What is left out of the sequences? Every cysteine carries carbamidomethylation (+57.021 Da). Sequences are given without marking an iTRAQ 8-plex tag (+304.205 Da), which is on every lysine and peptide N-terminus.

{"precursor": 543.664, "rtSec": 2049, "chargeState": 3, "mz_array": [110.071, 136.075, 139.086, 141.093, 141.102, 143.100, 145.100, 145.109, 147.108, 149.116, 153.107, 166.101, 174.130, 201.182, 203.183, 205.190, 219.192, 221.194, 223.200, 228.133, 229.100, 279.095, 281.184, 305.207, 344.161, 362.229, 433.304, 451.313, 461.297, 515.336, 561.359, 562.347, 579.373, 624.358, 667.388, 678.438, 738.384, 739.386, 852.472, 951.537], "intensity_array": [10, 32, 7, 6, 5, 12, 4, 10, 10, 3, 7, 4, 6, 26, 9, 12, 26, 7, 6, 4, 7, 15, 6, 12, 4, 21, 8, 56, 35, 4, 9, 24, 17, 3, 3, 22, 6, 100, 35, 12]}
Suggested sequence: GVYDIVVQK
Conf.: 0.99
Also possible: none
PTMs: only the fixed ones | Molecular formula: C61[13C]14H125N17[15N]2O20 | Monoisotopic mass: 1627.9759 Da | Intensity explained: 67% | Protein: cAMP-dependent protein kinase type II-alpha regulatory subunit (A0A5B8IE44) | Residues: 181-189 | Precursor neutral mass: 1627.970 Da
Peak assignments: immonium Y (136.075), int VQ (228.133), int YD (279.095), whole tag (305.207), b1 (362.229), a2 (433.304), y1 (451.313), b2 (461.297), y2-H2O (561.359), y2-NH3 (562.347), y2 (579.373), b3 (624.358), y3 (678.438), b4 (739.386), b5 (852.472), b6 (951.537)

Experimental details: The protein sample was treated with trypsin for digestion. Note that the instrument was Q Exactive.